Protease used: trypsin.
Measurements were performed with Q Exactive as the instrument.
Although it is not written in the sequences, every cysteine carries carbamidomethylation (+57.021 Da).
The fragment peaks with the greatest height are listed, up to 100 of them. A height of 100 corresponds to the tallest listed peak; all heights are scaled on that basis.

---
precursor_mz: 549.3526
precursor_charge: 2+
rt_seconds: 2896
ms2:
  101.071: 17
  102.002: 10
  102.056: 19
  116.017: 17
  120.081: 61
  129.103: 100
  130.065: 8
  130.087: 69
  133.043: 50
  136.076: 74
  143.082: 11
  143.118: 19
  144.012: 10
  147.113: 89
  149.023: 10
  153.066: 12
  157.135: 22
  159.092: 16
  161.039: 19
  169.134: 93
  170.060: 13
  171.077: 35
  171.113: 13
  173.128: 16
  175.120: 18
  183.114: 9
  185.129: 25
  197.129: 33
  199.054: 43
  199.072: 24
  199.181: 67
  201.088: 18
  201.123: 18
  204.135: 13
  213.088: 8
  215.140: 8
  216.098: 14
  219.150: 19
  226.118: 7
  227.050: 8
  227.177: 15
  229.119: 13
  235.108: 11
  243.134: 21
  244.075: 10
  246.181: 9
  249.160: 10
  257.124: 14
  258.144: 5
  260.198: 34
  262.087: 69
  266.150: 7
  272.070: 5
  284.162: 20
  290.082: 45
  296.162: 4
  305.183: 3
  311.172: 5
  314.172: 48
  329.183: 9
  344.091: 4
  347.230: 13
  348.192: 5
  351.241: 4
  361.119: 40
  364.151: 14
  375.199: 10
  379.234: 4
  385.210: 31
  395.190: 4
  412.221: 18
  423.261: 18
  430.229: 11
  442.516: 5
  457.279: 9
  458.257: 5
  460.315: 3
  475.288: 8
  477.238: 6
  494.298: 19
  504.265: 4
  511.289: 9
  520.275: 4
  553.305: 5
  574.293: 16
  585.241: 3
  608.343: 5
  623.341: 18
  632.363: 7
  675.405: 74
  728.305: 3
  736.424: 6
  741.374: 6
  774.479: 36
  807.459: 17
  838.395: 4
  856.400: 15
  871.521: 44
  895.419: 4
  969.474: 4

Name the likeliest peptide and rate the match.
LLPVSIQTVK
Reliability: confident
Not ruled out: none close

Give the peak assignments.
- y(1), 147.113
- y(2), 246.181
- y(3), 347.230
- y(4), 475.288
- y(6), 675.405
- y(7), 774.479
- y(8), 871.521
- b(2), 227.177
- y(1)-H2O, 129.103
- y(1)-NH3, 130.087
- y(4)-H2O, 457.279
- y(4)-NH3, 458.257
- a(2), 199.181
- internal PVS-H2O, 266.150
- internal PVS, 284.162
- internal SIQ-H2O, 311.172
- internal SIQ, 329.183
- internal SIQT, 430.229
- immonium Q, 101.071
Further peaks fit a co-eluting peptide: CEALEAYLK/2 at m/z 548.77, with y(2) 260.198, b(2) 290.082, b(3) 361.119, y(3) 423.261, y(4) 494.298, y(5) 623.341, y(6) 736.424, y(7) 807.459